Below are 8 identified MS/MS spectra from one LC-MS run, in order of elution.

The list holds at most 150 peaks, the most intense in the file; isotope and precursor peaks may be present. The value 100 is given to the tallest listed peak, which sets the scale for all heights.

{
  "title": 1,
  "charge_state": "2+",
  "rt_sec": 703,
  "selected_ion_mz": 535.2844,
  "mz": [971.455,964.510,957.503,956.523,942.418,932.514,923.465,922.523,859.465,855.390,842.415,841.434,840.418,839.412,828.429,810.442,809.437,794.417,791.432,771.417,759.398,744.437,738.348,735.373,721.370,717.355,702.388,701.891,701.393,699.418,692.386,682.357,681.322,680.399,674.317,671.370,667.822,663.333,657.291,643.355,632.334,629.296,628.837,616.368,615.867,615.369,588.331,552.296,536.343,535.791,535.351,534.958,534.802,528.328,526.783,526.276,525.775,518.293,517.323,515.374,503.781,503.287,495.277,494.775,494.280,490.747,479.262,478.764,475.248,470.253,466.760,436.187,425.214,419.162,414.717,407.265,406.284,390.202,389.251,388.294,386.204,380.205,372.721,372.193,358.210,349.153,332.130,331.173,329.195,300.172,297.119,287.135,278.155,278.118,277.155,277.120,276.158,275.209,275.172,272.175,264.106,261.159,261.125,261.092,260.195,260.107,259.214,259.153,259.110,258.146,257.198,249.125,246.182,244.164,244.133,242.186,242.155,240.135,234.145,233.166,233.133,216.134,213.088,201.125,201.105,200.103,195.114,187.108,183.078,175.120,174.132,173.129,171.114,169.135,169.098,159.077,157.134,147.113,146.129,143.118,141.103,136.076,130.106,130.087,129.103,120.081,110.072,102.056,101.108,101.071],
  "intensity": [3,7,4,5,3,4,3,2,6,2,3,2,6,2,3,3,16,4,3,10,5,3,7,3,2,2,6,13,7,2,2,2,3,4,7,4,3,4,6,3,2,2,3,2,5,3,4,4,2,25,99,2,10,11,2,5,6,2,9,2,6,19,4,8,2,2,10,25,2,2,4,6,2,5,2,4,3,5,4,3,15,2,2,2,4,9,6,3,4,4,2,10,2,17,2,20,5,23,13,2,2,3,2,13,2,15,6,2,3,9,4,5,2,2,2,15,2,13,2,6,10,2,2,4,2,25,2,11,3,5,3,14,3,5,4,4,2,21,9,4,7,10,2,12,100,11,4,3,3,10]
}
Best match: M[+15.9949]IEKYIEK - 90%
Formula: C48H80N10O15S
Precursor mass error: +1.6 ppm
Organism: Methanococcus maripaludis
Labelled peaks: Imm-K (101.108), Imm-E (102.056), y1-H2O+ (129.103), y1-NH3+ (130.087), y1-H2O+ iso1 (130.106), Imm-Y (136.076), y1+ (147.113), a2+ (233.133), y2-H2O+ (258.146), b2+ (261.125), y2+ (276.158), precursor-CH4SO++ (503.287), y4+ (552.296), y5+ (680.399), b5+ (681.322), y6-H2O+ (791.432), b6+ (794.417), y6+ (809.437), y6+ iso1 (810.442), y7+ (922.523), b7+ (923.465)

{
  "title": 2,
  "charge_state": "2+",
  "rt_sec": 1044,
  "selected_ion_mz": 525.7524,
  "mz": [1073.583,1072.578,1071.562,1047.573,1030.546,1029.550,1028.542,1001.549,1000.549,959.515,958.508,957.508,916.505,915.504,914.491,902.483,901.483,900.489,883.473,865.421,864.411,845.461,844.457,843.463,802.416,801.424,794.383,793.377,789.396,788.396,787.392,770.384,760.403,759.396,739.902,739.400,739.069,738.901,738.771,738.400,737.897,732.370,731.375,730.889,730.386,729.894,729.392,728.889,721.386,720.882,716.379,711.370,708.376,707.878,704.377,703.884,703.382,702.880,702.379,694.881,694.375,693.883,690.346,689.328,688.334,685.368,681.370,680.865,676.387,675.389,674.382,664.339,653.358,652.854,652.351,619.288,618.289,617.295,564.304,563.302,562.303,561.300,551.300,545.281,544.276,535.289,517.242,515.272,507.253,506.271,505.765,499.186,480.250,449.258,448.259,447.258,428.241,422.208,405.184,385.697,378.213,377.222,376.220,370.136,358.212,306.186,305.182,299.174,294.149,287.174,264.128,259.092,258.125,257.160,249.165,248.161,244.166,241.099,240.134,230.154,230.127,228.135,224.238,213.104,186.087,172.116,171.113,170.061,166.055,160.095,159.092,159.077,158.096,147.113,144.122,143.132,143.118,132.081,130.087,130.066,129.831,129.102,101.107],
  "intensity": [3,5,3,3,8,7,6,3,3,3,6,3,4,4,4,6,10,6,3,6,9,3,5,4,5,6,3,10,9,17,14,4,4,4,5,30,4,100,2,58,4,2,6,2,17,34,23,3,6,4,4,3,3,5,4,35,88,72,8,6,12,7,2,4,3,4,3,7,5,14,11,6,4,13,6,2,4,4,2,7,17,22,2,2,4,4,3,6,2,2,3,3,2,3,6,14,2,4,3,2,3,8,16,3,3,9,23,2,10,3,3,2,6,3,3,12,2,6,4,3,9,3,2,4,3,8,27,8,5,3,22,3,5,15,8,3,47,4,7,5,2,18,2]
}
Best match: WAEELQKM[+15.9949] - 90%
Formula: C46H71N11O15S
Precursor mass error: +4.8 ppm
Organism: Methanococcus maripaludis
Labelled peaks: Imm-K (101.107), Imm-W (159.092), Imm-W iso1 (160.095), y1+ (166.055), a2+ (230.127), b2+ (258.125), y2+ (294.149), y3-CH4SO+ (358.212), y3-NH3+ (405.184), y3+ (422.208), precursor-NH3++ (517.242), y4+ (535.289), y5+ (664.339), y6+ (793.377), y6+ iso1 (794.383), y7+ (864.411), y7+ iso1 (865.421)

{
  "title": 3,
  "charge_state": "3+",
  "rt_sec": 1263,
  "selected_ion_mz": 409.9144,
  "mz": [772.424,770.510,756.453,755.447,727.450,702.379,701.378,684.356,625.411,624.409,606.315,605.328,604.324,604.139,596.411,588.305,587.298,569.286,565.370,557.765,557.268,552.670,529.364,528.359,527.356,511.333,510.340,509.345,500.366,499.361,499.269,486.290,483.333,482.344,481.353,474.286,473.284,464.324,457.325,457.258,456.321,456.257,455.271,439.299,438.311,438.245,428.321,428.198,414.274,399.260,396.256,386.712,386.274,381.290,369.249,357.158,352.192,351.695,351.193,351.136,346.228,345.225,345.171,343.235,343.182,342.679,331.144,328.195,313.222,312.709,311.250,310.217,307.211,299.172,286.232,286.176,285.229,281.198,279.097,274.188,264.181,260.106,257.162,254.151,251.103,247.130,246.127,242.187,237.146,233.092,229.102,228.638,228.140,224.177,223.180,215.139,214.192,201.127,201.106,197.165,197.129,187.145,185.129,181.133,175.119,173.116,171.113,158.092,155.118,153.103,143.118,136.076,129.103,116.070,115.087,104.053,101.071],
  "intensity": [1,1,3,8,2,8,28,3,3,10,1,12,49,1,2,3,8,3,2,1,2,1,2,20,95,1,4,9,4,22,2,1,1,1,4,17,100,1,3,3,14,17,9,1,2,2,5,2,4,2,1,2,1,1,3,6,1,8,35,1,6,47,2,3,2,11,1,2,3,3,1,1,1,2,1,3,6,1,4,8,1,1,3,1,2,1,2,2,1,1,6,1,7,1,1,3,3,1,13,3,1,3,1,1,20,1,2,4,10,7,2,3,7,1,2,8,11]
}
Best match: KITLAPMQAVR - 99%
Formula: C54H98N16O14S
Precursor mass error: +3.6 ppm
Organism: Methanococcus maripaludis
Labelled peaks: Imm-Q (101.071), Imm-M (104.053), internal-AV-CO (143.118), y1-NH3+ (158.092), internal-AV (171.113), y3++ (173.116), y1+ (175.119), internal-LA (185.129), internal-IT-CO (187.145), internal-IT-H2O (197.129), internal-PM-CO (201.106), a2+ (214.192), internal-IT (215.139), b2-H2O+ (224.177), internal-PM (229.102), y4++ (237.146), b2+ (242.187), y2-NH3+ (257.162), internal-MQ (260.106), b5++ (264.181), y2+ (274.188), internal-TLA (286.176), internal-QAV (299.172), b6++ (312.709), y3-NH3+ (328.195), internal-MQA (331.144), y6-NH3++ (342.679), y6-NH3++ iso1 (343.182), b3+ (343.235), y3+ (345.225), y3+ iso1 (346.228), y6++ (351.193), y6++ iso1 (351.695), internal-PMQ (357.158), y7++ (386.712), internal-ITLA (399.260), internal-APMQ (428.198), a4+ (428.321), b4-H2O+ (438.311), y4-H2O+ (455.271), y4-NH3+ (456.257), b4+ (456.321), y4-NH3+ iso1 (457.258), b4+ iso1 (457.325), y4+ (473.284), y4+ iso1 (474.286), a5+ (499.361), a5+ iso1 (500.366), b5-H2O+ (509.345), b5+ (527.356), b5+ iso1 (528.359), b5+ iso2 (529.364), y5-NH3+ (587.298), y5-NH3+ iso1 (588.305), a6+ (596.411), y5+ (604.324), y5+ iso1 (605.328), b6+ (624.409), b6+ iso1 (625.411), y6-NH3+ (684.356), y6+ (701.378), y6+ iso1 (702.379), a7+ (727.450), b7+ (755.447), b7+ iso1 (756.453)

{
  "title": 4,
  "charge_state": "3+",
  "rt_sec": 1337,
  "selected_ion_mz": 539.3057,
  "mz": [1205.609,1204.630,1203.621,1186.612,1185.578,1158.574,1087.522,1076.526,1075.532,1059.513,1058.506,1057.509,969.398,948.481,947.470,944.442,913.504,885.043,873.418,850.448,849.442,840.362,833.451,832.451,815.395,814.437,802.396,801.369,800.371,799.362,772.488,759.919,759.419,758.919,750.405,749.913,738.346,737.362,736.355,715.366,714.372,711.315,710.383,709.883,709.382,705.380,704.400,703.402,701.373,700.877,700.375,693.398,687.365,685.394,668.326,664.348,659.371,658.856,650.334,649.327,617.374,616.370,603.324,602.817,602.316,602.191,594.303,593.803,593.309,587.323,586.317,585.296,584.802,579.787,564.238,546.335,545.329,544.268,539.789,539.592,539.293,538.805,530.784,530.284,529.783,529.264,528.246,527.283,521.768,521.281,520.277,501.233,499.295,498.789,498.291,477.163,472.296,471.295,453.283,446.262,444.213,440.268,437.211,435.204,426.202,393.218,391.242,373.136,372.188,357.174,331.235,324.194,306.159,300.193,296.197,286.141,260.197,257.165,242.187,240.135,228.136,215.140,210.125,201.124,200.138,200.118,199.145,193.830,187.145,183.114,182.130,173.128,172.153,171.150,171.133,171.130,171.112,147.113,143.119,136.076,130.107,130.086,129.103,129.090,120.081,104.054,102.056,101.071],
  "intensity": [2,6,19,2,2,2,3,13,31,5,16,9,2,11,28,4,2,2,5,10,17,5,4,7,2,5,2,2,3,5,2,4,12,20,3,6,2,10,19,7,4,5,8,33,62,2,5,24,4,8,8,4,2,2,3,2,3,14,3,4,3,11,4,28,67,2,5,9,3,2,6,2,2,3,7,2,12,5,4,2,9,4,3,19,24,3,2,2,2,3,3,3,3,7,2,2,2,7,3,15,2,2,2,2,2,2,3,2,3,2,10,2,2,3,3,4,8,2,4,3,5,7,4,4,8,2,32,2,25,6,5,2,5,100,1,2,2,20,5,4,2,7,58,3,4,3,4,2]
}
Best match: VVTIKQDESAVDALK - 99%
Formula: C70H122N18O25
Precursor mass error: +7.7 ppm
Organism: Methanococcus maripaludis
Labelled peaks: Imm-Q (101.071), Imm-E (102.056), y1-H2O+ (129.103), y1-NH3+ (130.086), y1-H2O+ iso1 (130.107), internal-AV-CO (143.119), y1+ (147.113), internal-AV (171.112), a2+ (171.150), a2+ iso1 (172.153), internal-VT-CO (173.128), internal-VT-H2O (183.114), internal-TI-CO (187.145), b2+ (199.145), internal-VT (201.124), internal-TI (215.140), y2-H2O+ (242.187), y2+ (260.197), internal-AVD (286.141), b3+ (300.193), y3+ (331.235), internal-KQD (372.188), internal-QDE (373.136), y4+ (446.262), internal-TIKQ (471.295), internal-TIKQ iso1 (472.296), internal-KQDE (501.233), b10-H2O++ (527.283), y10-H2O++ (529.264), y5+ (545.329), y5+ iso1 (546.335), y11-H2O++ (593.309), y11-NH3++ (593.803), y11-NH3++ iso1 (594.303), y11++ (602.316), y11++ iso1 (602.817), y11++ iso2 (603.324), y6+ (616.370), y6+ iso1 (617.374), y12++ (658.856), y7-H2O+ (685.394), y13-H2O++ (700.375), y13-NH3++ (700.877), y13-NH3++ iso1 (701.373), y7+ (703.402), y7+ iso1 (704.400), y13++ (709.382), y13++ iso1 (709.883), y13++ iso2 (710.383), y14-H2O++ (749.913), y14-NH3++ (750.405), y14++ (758.919), y14++ iso1 (759.419), y14++ iso2 (759.919), y8-H2O+ (814.437), y8+ (832.451), y8+ iso1 (833.451), b8+ (913.504), y9+ (947.470), y9+ iso1 (948.481), y10-H2O+ (1057.509), y10-NH3+ (1058.506), y10-NH3+ iso1 (1059.513), y10+ (1075.532), y11-NH3+ (1186.612), y11+ (1203.621), y11+ iso1 (1204.630)
Apparently also in the isolation window: QVLSEEMIK (2+, m/z 538.79): b2+ (228.136), y3+ (391.242), y4+ (520.277), y5+ (649.327), y6+ (736.355), y7+ (849.442)

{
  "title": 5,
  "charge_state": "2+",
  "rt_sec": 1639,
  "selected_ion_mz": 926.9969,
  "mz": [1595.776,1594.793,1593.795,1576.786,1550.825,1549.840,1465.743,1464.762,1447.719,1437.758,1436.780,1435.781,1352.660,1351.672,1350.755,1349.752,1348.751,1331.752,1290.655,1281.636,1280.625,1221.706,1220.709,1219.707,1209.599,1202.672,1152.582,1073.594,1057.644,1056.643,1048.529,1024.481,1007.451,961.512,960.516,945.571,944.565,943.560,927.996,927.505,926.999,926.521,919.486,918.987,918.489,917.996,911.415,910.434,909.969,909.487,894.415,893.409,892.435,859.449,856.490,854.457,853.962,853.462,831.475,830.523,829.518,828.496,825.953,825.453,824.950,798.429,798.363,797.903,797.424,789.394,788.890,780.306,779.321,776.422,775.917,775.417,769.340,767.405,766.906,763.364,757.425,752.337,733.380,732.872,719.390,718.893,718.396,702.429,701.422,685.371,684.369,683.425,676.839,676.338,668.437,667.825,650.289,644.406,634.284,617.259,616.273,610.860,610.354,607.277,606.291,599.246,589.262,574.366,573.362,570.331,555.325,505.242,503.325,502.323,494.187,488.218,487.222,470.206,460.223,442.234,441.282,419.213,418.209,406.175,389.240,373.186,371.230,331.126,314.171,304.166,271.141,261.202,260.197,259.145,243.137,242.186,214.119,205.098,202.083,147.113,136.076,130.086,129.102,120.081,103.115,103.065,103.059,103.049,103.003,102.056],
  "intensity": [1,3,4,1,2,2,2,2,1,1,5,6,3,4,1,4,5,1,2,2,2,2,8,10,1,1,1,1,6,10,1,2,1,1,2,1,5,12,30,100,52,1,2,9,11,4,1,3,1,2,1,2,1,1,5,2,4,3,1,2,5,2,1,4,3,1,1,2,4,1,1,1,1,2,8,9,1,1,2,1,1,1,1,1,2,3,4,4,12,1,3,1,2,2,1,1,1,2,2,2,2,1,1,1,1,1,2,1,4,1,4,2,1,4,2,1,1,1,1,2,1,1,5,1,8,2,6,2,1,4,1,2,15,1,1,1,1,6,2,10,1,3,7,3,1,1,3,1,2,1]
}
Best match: FGVNSEYLNKGAAIEIK - 99%
Formula: C84H133N21O26
Precursor mass error: +3.3 ppm
Organism: Methanococcus maripaludis
Labelled peaks: Imm-E (102.056), Imm-F (120.081), y1-H2O+ (129.102), y1-NH3+ (130.086), Imm-Y (136.076), y1+ (147.113), internal-NS (202.083), b2+ (205.098), internal-VN (214.119), y2-H2O+ (242.186), internal-IE (243.137), y2+ (260.197), y2+ iso1 (261.202), internal-GVN (271.141), b3+ (304.166), internal-AIE (314.171), internal-NSE (331.126), y3-H2O+ (371.230), y3+ (389.240), b4+ (418.209), b4+ iso1 (419.213), b5-NH3+ (488.218), internal-NSEY (494.187), y4+ (502.323), y4+ iso1 (503.325), b5+ (505.242), y5+ (573.362), y5+ iso1 (574.366), a6+ (606.291), y11++ (610.354), y11++ iso1 (610.860), b6-H2O+ (616.273), b6-NH3+ (617.259), b6+ (634.284), y6+ (644.406), b13-NH3++ (667.825), b13++ (676.338), b13++ iso1 (676.839), y7+ (701.422), y7+ iso1 (702.429), y13++ (718.396), y13++ iso1 (718.893), y13++ iso2 (719.390), b14++ (732.872), b14++ iso1 (733.380), y14-NH3++ (766.906), y14-NH3++ iso1 (767.405), y14++ (775.417), y14++ iso1 (775.917), y14++ iso2 (776.422), b15-NH3++ (788.890), b15-NH3++ iso1 (789.394), y15++ (824.950), y15++ iso1 (825.453), y15++ iso2 (825.953), y8+ (829.518), y8+ iso1 (830.523), y16++ (853.462), y16++ iso1 (853.962), y16++ iso2 (854.457), b8-NH3+ (893.409), b8-NH3+ iso1 (894.415), b8+ (910.434), precursor-H2O++ (917.996), precursor-NH3++ (918.489), precursor-NH3++ iso1 (918.987), precursor-NH3++ iso2 (919.486), precursor++ (926.999), precursor++ iso1 (927.505), y9+ (943.560), y9+ iso1 (944.565), y9+ iso2 (945.571), b9-NH3+ (1007.451), b9+ (1024.481), y10+ (1056.643), y10+ iso1 (1057.644), b10+ (1152.582), y11-NH3+ (1202.672), b11+ (1209.599), y11+ (1219.707), y11+ iso1 (1220.709), y11+ iso2 (1221.706), b12+ (1280.625), b12+ iso1 (1281.636), y12+ (1348.751), y12+ iso1 (1349.752), y12+ iso2 (1350.755), b13+ (1351.672), y13+ (1435.781), y13+ iso1 (1436.780), b14-NH3+ (1447.719), b14+ (1464.762), y14+ (1549.840), b15+ (1593.795), b15+ iso1 (1594.793)

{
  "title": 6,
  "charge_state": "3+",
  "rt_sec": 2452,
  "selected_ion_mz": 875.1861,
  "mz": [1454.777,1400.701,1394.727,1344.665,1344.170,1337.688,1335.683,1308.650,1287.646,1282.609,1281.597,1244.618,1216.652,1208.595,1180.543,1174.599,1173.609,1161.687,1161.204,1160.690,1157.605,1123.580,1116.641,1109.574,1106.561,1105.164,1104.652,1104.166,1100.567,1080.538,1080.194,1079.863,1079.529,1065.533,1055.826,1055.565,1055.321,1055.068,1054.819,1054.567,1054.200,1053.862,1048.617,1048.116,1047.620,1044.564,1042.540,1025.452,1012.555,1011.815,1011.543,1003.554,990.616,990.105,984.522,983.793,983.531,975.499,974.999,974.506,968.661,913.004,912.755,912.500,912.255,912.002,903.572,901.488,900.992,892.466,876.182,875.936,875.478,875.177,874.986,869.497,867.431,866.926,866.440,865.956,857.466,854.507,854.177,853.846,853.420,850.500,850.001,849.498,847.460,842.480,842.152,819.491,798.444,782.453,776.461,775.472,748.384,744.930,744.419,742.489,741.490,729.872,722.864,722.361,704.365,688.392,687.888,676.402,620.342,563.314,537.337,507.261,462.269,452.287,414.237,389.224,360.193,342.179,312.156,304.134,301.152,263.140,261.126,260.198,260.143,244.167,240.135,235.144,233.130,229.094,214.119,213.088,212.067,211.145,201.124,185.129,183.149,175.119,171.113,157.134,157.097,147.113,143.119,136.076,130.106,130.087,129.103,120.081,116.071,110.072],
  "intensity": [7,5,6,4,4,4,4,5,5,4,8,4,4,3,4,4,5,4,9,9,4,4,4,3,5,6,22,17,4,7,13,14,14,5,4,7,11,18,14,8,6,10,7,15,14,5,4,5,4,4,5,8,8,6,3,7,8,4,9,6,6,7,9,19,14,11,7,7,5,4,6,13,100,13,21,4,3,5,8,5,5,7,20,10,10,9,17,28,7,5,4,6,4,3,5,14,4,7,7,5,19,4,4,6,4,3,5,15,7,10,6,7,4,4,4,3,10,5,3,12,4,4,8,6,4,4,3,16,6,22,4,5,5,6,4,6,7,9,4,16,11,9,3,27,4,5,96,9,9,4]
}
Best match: VGM[+15.9949]ILDEVIGRDEIVVKPLTGILK - 90%
Formula: C118H207N29O35S
Precursor mass error: +12.7 ppm
Organism: Methanococcus maripaludis
Labelled peaks: a2+ (129.103), y1-NH3+ (130.087), a2+ iso1 (130.106), y1+ (147.113), b2+ (157.097), b3-CH4SO+ (240.135), y2+ (260.198), b3+ (304.134), b13++ (722.361), b13++ iso1 (722.864), y7+ (741.490), y7+ iso1 (742.489), y15++ (819.491), y23+++ (842.152), y23+++ iso1 (842.480), precursor-CH4SO+++ (853.846), precursor-CH4SO+++ iso1 (854.177), precursor-CH4SO+++ iso2 (854.507), precursor-NH3+++ (869.497), precursor+++ (875.177), y9+ (968.661), y18++ (990.105), y18++ iso1 (990.616), y19++ (1047.620), y19++ iso1 (1048.116), y19++ iso2 (1048.617), y20++ (1104.166), y21++ (1160.690)
Apparently also in the isolation window: NNIPYVLAGSIRDDGPIPDVITDSMVAQDKMR (4+, m/z 875.95): y1+ (175.119), b2+ (229.094), b3+ (342.179), y6+ (748.384), y10+ (1180.543), y11+ (1281.597)

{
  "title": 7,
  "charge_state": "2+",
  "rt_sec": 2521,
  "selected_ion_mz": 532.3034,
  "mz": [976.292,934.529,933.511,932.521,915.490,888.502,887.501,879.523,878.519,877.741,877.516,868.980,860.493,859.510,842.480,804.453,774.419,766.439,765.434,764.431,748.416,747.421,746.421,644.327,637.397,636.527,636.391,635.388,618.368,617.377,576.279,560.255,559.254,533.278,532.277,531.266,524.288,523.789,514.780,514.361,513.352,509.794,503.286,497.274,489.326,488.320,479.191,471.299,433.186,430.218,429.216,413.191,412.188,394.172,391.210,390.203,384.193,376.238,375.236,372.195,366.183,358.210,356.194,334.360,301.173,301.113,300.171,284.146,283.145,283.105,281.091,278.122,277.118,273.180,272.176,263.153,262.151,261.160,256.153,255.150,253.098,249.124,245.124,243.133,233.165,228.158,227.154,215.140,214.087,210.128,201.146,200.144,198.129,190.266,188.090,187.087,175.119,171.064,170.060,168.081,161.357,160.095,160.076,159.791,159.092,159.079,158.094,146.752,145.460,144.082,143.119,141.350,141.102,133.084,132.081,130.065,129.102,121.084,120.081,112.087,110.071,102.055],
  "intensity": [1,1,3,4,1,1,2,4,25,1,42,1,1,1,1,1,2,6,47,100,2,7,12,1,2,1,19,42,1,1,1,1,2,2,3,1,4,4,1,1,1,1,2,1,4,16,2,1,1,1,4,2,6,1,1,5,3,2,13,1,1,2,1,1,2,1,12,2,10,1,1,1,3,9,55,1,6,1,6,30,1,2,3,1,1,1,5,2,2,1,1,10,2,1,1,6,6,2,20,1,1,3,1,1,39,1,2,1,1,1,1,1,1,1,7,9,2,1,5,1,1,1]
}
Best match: WLEFLISR - 99%
Formula: C52H78N12O12
Precursor mass error: +5.7 ppm
Organism: Methanococcus maripaludis
Labelled peaks: Imm-E (102.055), Imm-R-NH3 (112.087), Imm-F (120.081), Imm-F iso1 (121.084), y1-NH3+ (158.094), Imm-W (159.092), Imm-W iso1 (160.095), y1+ (175.119), internal-LE-CO (215.140), internal-FL-CO (233.165), internal-LE (243.133), y2-NH3+ (245.124), internal-EF-CO (249.124), internal-FL (261.160), y2+ (262.151), y2+ iso1 (263.153), a2+ (272.176), a2+ iso1 (273.180), internal-EF (277.118), internal-EF iso1 (278.122), b2+ (300.171), b2+ iso1 (301.173), y3-NH3+ (358.210), internal-LEF-H2O (372.195), y3+ (375.236), y3+ iso1 (376.238), internal-LEF (390.203), internal-LEF iso1 (391.210), b3+ (429.216), b3+ iso1 (430.218), y4-NH3+ (471.299), y4+ (488.320), y4+ iso1 (489.326), internal-LEFL (503.286), precursor-NH3++ (523.789), precursor-NH3++ iso1 (524.288), b4+ (576.279), y5-H2O+ (617.377), y5-NH3+ (618.368), y5+ (635.388), y5+ iso1 (636.391), y5+ iso2 (637.397), y6-H2O+ (746.421), y6-H2O+ iso1 (747.421), y6+ (764.431), y6+ iso1 (765.434), y6+ iso2 (766.439), y7-H2O+ (859.510), y7-NH3+ (860.493), y7+ (877.516), y7+ iso1 (878.519), y7+ iso2 (879.523)

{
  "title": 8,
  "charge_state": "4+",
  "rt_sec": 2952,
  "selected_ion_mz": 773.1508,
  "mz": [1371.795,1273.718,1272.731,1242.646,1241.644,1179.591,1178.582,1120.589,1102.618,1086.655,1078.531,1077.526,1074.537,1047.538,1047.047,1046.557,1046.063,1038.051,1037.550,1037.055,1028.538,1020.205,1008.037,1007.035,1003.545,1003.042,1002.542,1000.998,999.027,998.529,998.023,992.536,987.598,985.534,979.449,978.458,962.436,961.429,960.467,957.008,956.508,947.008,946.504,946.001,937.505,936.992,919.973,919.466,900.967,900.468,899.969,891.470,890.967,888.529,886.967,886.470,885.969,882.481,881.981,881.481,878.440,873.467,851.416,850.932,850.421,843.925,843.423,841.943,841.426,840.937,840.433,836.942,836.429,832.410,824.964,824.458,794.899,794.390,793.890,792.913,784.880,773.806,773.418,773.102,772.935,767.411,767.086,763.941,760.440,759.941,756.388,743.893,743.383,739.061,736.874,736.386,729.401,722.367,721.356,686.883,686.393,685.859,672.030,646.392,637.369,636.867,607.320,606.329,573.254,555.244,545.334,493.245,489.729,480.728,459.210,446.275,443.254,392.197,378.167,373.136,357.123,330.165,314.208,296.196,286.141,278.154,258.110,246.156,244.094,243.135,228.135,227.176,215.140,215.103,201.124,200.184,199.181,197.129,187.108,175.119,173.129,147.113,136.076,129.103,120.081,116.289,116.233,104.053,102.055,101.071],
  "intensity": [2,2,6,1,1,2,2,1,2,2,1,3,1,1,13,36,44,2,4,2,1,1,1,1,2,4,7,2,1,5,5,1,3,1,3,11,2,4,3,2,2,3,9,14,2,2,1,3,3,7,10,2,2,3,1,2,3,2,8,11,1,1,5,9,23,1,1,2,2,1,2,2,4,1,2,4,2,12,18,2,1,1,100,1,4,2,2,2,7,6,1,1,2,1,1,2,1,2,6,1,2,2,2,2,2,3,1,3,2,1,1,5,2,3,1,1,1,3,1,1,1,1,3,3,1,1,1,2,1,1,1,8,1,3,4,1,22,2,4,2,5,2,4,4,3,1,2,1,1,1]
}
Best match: DVYSGLDKHLIETDLVLTVQEDITNMK - 99%
Formula: C135H221N33O47S
Precursor mass error: +3.3 ppm
Organism: Methanococcus maripaludis
Labelled peaks: Imm-Q (101.071), Imm-E (102.055), Imm-M (104.053), y1-H2O+ (129.103), Imm-Y (136.076), y1+ (147.113), a2+ (187.108), b2+ (215.103), y2+ (278.154), internal-GLD (286.141), internal-TDL (330.165), internal-QED (373.136), b3+ (378.167), y3+ (392.197), internal-IETD (459.210), y8-H2O++ (480.728), y8++ (489.729), y4+ (493.245), y5+ (606.329), b12++ (685.859), y6+ (721.356), b14-H2O++ (784.880), b14++ (793.890), b14++ iso1 (794.390), b14++ iso2 (794.899), b15-H2O++ (841.426), b16-H2O++ (890.967), b16-H2O++ iso1 (891.470), b16++ (899.969), b16++ iso1 (900.468), b16++ iso2 (900.967), b17++ (956.508), b17++ iso1 (957.008), y8-NH3+ (961.429), y8-NH3+ iso1 (962.436), y8+ (978.458), b18-H2O++ (998.023), b18-H2O++ iso1 (998.529), b18-H2O++ iso2 (999.027), b18++ (1007.035), y9+ (1077.526), y9+ iso1 (1078.531), b20++ (1120.589), y10+ (1178.582), y10+ iso1 (1179.591), b11+ (1241.644), b11+ iso1 (1242.646)
Apparently also in the isolation window: LISLENEFVGEVVKNTVASIR (3+, m/z 773.11): y1+ (175.119), b2+ (227.176), b3+ (314.208), y4+ (446.275), y6+ (646.392), y8+ (888.529), y9+ (987.598), y12+ (1272.731), y13+ (1371.795)

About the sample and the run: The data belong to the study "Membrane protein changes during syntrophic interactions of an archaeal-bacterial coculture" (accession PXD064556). Species listed for the study: Nitratidesulfovibrio vulgaris str. Hildenborough and Methanococcus maripaludis S2. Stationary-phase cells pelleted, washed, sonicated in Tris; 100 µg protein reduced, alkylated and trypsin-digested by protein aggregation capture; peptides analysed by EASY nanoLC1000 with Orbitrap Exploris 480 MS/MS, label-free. Sample conditions: treatment: monoculture; material: whole cells; medium: CCMA medium, anaerobic, 37 °C; time: stationary phase. Enzyme used for proteolysis: trypsin. The spectra come from Orbitrap Exploris 480, and fragmentation was by HCD.